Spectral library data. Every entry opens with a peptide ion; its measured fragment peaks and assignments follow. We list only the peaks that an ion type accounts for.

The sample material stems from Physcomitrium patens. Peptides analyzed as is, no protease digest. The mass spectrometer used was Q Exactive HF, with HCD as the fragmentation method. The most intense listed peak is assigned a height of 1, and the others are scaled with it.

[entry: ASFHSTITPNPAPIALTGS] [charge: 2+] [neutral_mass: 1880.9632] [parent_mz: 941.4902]
n	mz	I	Annotation
1	159.076	0.070	b2
2	169.097	0.076	PA internal
3	183.149	0.213	PI-CO internal
4	185.128	0.088	IA internal
5	211.144	0.257	PI internal
6	212.103	0.172	PN internal
7	215.139	0.143	TI internal
8	246.109	0.156	y3-H2O
9	264.120	0.151	y3
10	282.182	0.672	API internal
11	380.192	0.072	PNPA internal
12	395.266	0.147	PIAL internal
13	430.231	0.117	y5-H2O
14	443.205	0.121	b4
15	448.242	0.060	y5
16	450.272	0.078	PAPIA internal
17	496.316	0.112	PIALT internal
18	528.759	0.080	b10++
19	530.238	0.085	b5
20	577.287	0.192	b11++
21	604.300	0.100	b12-NH3++
22	612.804	0.148	b12++
23	631.284	0.106	b6
24	640.366	0.080	y7-H2O
25	658.380	0.410	y7
26	661.328	0.073	b13++
27	726.360	0.235	b7-H2O
28	744.371	0.280	b7
29	744.887	0.079	b15-NH3++
30	753.397	0.073	b15++
31	826.472	0.111	y9
32	827.407	0.236	b8-H2O
33	845.418	0.340	b8
34	1037.565	0.128	y11
35	1038.570	0.158	y11 isotope
36	1056.512	0.363	b10
37	1057.513	0.395	b10 isotope
38	1138.619	0.125	y12
39	1196.610	0.062	a12
40	1197.619	0.064	a12 isotope
41	1207.583	0.071	b12-NH3
42	1224.603	0.957	b12
43	1225.605	1.000	b12 isotope
44	1434.735	0.140	b14
45	1435.740	0.177	b14 isotope
46	1505.775	0.079	b15
47	1506.780	0.140	b15 isotope
$$$$
Confidence: 99%

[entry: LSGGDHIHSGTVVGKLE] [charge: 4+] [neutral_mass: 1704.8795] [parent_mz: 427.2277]
n	mz	I	Annotation
1	145.061	0.068	SG internal
2	148.061	0.073	y1
3	173.128	0.274	a2
4	186.124	0.607	GK internal
5	201.123	0.174	b2
6	261.145	0.274	y2
7	273.168	0.072	y5++
8	285.193	0.191	VGK internal
9	299.208	0.183	GKL internal
10	389.240	0.122	y3
11	398.276	0.365	VGKL internal
12	409.202	0.068	b8++
13	446.261	1.000	y4
14	472.223	0.111	b10-H2O++
15	481.229	0.144	b10++
16	522.747	0.496	b11-H2O++
17	531.753	0.229	b11++
18	545.330	0.531	y5
19	567.253	0.114	b6
20	680.340	0.053	b7
21	817.395	0.115	b8
22	1044.483	0.072	b11-H2O
$$$$
Confidence: 99%

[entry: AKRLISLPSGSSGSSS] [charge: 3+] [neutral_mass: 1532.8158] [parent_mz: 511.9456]
n	mz	I	Annotation
1	175.071	0.249	y2-H2O
2	183.113	0.169	b2-NH3
3	193.082	0.612	y2
4	391.765	0.154	b7++
5	546.831	0.232	b11-H2O++
6	555.835	0.165	b11++
7	582.408	0.145	b5
8	590.347	0.170	b12-H2O++
9	599.356	0.121	b12++
10	618.857	0.186	b13-H2O++
11	627.862	0.318	b13++
12	662.374	0.625	b14-H2O++
13	669.443	0.175	b6
14	671.379	0.316	b14++
15	705.891	0.202	b15-H2O++
16	714.895	0.221	b15++
17	754.531	0.198	a7
18	782.526	1.000	b7
$$$$
Confidence: 99%